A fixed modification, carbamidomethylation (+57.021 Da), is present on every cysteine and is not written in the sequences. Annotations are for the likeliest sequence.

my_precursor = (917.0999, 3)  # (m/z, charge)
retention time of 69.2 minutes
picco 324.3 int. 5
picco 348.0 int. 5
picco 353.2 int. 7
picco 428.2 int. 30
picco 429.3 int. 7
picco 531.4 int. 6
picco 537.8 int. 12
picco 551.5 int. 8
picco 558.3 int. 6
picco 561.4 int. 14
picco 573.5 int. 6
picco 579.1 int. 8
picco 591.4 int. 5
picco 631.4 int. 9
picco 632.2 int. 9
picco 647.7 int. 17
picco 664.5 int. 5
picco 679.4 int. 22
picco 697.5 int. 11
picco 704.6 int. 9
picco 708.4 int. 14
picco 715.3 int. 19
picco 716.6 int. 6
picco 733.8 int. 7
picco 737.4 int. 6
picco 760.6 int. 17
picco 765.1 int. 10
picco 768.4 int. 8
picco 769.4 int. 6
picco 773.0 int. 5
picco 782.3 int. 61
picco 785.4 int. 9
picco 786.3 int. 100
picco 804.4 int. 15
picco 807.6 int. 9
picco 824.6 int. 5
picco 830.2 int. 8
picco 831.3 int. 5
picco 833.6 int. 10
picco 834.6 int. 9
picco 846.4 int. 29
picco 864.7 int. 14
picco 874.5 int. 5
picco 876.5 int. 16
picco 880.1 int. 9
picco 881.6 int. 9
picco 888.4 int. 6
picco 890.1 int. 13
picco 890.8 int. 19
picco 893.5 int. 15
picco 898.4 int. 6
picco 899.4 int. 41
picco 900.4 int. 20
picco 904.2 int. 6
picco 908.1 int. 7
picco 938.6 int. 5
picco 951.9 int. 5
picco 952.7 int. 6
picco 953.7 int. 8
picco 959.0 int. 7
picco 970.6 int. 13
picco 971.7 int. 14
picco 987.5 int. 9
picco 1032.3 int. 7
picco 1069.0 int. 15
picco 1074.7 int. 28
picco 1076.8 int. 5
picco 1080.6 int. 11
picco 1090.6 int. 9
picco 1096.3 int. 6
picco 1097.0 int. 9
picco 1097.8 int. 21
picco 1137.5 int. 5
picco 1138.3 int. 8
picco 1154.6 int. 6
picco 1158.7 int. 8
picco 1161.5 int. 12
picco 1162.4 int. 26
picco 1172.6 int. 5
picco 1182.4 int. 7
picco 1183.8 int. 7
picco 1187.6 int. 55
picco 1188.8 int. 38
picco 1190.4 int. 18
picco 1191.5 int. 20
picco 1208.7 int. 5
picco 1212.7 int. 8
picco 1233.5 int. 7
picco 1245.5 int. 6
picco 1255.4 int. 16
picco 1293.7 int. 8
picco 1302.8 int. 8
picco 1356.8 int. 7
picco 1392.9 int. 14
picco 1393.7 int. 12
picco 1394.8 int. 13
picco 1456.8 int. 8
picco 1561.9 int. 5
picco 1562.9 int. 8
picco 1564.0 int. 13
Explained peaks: 428.2: y4, 429.3: y4+i, 558.3: b4, 591.4: y5, 704.6: y6, 782.3: y13²⁺, 833.6: y7, 881.6: b15-H2O²⁺, 890.8: b15²⁺, 959.0: b16²⁺, 970.6: y8, 1097.0: y19²⁺, 1161.5: b19²⁺, 1187.6: b10, 1188.8: b10+i, 1293.7: y10, 1456.8: b13, 1562.9: y13
Best hit: [Carbamyl]-AKEWGYASHNGPDHWHELYPIAK
Match confidence: 30%
Alternative assignments: AK[Carbamyl]EWGYASHNGPDHWHELYPIAK [10%]; something else [60%]
These differ only in where the modification sits.
Measured neutral mass: 2748.278 Da

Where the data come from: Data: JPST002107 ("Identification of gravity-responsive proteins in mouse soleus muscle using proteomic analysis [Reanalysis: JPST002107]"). Sample organism: Mus musculus. Recorded for this sample: strain: C57BL/6J; material: soleus muscle; treatment: spaceflight. Digestion protease: trypsin. Source instrument: LTQ Orbitrap Elite. Low-resolution MS/MS; allow 0.5 m/z on fragment masses.